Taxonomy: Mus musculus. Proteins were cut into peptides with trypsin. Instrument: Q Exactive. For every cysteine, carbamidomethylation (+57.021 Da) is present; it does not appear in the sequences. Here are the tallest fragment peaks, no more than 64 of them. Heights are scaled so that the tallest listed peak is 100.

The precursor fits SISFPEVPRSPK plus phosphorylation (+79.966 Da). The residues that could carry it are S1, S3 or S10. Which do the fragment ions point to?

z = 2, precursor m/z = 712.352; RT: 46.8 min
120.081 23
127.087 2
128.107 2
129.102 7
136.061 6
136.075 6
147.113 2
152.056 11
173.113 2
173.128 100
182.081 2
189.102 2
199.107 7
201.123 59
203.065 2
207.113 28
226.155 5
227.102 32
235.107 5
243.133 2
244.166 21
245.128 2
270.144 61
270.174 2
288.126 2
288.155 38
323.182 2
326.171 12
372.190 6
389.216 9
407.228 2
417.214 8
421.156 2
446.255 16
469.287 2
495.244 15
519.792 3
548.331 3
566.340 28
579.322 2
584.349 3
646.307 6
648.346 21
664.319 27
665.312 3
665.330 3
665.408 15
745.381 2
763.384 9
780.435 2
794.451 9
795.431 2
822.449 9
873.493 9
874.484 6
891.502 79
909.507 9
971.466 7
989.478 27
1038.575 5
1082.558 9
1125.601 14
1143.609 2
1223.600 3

S10 bears the modification, and the peptide is SISFPEVPRS(ph)PK. Placement on S10 fits b(3) at 288.155, y(5) at 664.319 and y(8) at 989.478; placement on S3 does not. S10, not S1, is consistent with b(2) at 201.123, b(3) at 288.155 and y(8) at 989.478.

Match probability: 99%
Marked peaks:
120.081,imm. F
129.102,y(1)-H2O
147.113,y(1)
173.128,a(2)
199.107,PE-CO internal
201.123,b(2)
207.113,SF-CO internal
226.155,y(2)-H2O
227.102,PE internal
235.107,SF internal
244.166,y(2)
245.128,FP internal
270.144,b(3)-H2O
288.155,b(3)
326.171,PEV internal
417.214,b(4)-H2O
421.156,PRS(ph) internal
446.255,y(8)-H3PO4^2
469.287,y(4)-H3PO4
495.244,y(8)^2
519.792,y(9)-H3PO4^2
566.340,y(5)-H3PO4
579.322,PEVPR internal
646.307,y(5)-H2O
664.319,y(5)
665.408,y(6)-H3PO4
745.381,y(6)-H2O
763.384,y(6)
794.451,y(7)-H3PO4
891.502,y(8)-H3PO4
971.466,y(8)-H2O
989.478,y(8)
1038.575,y(9)-H3PO4
1082.558,b(10)-H3PO4
1125.601,y(10)-H3PO4